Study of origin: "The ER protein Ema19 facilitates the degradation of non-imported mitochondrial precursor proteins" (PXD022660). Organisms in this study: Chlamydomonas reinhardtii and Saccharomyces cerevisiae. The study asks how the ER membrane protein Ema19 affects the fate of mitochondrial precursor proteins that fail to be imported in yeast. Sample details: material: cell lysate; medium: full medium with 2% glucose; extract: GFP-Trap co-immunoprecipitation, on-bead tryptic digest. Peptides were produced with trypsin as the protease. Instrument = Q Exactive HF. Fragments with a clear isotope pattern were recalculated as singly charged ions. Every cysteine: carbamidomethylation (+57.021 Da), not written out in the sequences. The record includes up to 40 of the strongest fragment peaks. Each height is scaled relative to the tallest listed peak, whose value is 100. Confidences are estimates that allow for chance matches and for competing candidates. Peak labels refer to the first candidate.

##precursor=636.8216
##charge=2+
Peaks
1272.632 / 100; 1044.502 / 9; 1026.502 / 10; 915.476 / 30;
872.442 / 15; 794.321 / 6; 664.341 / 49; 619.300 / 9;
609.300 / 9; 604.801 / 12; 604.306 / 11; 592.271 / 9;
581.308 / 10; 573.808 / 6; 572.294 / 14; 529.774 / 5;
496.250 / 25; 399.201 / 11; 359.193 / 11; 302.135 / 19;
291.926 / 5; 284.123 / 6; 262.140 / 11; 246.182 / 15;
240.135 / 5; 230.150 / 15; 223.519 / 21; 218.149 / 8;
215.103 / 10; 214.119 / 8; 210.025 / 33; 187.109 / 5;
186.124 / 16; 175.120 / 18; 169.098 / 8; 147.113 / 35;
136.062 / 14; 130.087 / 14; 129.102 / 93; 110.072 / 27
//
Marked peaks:
ion	m/z
imm(H)	110.072
y1-H2O	129.102
y1-NH3	130.087
y1	147.113
a2	187.109
b2	215.103
y2	262.140
b3-H2O	284.123
b3	302.135
y3	399.201
y4	496.250
y10^2	529.774
a6	581.308
b6	609.300
y6	664.341
y8	872.442
prec	1272.632
First choice: VDSVAHPAPHDK
How sure: 99%
Mods: none
Elemental formula: C55H85N17O18
Error: +2.2 ppm
Matched intensity: 60%
Bonds covered: 8 of 11
Source protein: Nucleolar protein 12 (NOP12, Q08208)
Taxon: Saccharomyces cerevisiae
Order not fixed by the main ion series: V1-D2, A5-H6, P7-A8